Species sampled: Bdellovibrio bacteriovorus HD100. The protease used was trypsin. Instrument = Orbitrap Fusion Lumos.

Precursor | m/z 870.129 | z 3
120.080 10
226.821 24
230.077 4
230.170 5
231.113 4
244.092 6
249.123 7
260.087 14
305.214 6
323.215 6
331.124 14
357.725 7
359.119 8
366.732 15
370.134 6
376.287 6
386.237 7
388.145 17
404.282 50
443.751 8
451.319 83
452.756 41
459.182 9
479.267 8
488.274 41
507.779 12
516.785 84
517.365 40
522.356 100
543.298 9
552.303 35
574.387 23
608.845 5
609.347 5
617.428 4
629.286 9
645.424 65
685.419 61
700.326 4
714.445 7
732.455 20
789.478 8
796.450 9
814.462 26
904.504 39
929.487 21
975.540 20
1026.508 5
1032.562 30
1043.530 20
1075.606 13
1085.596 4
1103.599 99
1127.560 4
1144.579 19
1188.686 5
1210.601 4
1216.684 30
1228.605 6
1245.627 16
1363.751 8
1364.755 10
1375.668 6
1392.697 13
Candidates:
#1 (tmtpro)-VLGASGDAGAIFTTNDEYAK(tmtpro): 99%
Modified residues: a TMTpro tag on the N-terminus and a TMTpro tag on K20 | Matched intensity: 72% | Source protein: DegT/DnrJ/EryC1/StrS family protein (Bd2251, Q6MKX5) | Precursor neutral mass: 2607.365 Da | Residues the ladder does not order: none
Peaks accounted for: [(522.36, "y(2)"), (1103.60, "b(10)"), (451.32, "y(1)"), (645.42, "b(4)"), (685.42, "y(3)"), (404.28, "b(1)"), (517.37, "b(2)"), (904.50, "b(7)"), (1032.56, "b(9)"), (1216.68, "b(11)"), (814.46, "y(4)"), (574.39, "b(3)"), (929.49, "y(5)"), (732.46, "b(5)"), (1043.53, "y(6)"), (975.54, "b(8)"), (1144.58, "y(7)"), (1245.63, "y(8)"), (260.09, "internal SGD"), (331.12, "internal TND"), (1392.70, "y(9)"), (1075.61, "a(10)"), (1364.76, "b(12) isotope"), (120.08, "immonium F"), (796.45, "y(4)-H2O"), (789.48, "b(6)"), (1363.75, "b(12)"), (359.12, "internal NDE"), (714.45, "b(5)-H2O"), (249.12, "internal FT"), (1228.61, "y(8)-NH3"), (376.29, "a(1)"), (305.21, "intact tag"), (244.09, "internal GDA"), (1375.67, "y(9)-NH3"), (1026.51, "y(6)-NH3"), (1188.69, "a(11)"), (1127.56, "y(7)-NH3"), (230.08, "internal ND"), (231.11, "internal FT-H2O"), (617.43, "a(4)"), (1085.60, "b(10)-H2O")]